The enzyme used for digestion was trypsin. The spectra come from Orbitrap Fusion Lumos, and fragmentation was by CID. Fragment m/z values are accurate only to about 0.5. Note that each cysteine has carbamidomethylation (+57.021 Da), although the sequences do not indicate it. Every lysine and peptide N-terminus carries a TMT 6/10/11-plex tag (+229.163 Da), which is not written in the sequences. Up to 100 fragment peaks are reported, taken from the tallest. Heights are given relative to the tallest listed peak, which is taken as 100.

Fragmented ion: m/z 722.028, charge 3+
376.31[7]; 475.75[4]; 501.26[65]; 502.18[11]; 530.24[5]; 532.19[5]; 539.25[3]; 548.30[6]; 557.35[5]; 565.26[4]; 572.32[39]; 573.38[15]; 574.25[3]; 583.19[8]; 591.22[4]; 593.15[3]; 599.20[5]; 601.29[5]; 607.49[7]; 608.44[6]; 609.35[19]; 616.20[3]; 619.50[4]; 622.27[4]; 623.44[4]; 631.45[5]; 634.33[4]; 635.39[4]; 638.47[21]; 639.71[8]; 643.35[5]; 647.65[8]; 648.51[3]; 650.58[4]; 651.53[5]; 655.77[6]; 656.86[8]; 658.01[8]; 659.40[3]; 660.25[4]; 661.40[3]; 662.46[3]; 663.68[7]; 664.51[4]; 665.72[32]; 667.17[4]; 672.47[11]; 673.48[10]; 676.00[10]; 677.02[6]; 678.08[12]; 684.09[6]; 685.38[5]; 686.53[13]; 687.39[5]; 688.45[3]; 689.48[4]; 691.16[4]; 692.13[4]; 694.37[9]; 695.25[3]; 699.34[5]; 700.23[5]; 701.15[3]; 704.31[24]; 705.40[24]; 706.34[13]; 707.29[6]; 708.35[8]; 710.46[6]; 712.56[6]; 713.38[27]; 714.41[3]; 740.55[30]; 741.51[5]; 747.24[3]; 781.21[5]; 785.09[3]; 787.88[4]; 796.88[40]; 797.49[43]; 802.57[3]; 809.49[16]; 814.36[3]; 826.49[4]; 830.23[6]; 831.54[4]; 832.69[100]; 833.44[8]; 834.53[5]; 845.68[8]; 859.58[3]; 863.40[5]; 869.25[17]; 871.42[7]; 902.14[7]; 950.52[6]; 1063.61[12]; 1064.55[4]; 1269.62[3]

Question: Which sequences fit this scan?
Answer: FFDPDVLTEGELAPNDR
Certainty: firm
Other candidates: -

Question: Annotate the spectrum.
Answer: 501.26 y4, 502.18 y4 13C, 572.32 y5, 573.38 y5 13C, 583.19 b8++, 638.47 b9-H2O++, 676.00 b10++, 685.38 y6, 708.35 a4, 740.55 b11++, 796.88 b12++, 814.36 y7, 832.69 b13++, 833.44 b5-H2O, 834.53 b5-H2O 13C, 871.42 y8, 950.52 b6, 1063.61 b7, 1064.55 b7 13C

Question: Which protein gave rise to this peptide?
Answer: RNA uridylyltransferase (Tut7, A0A8I6GE00), residues 1330 to 1346; number of other genes with the same peptide: 1.

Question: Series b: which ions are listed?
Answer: b6, b7, b8, b10, b11, b12 and b13.

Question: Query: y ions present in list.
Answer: y4, y5, y6, y7 and y8.

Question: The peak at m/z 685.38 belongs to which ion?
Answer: m/z 685.38 corresponds to y6, i.e. the last 6 residues (LAPNDR), charge 1+.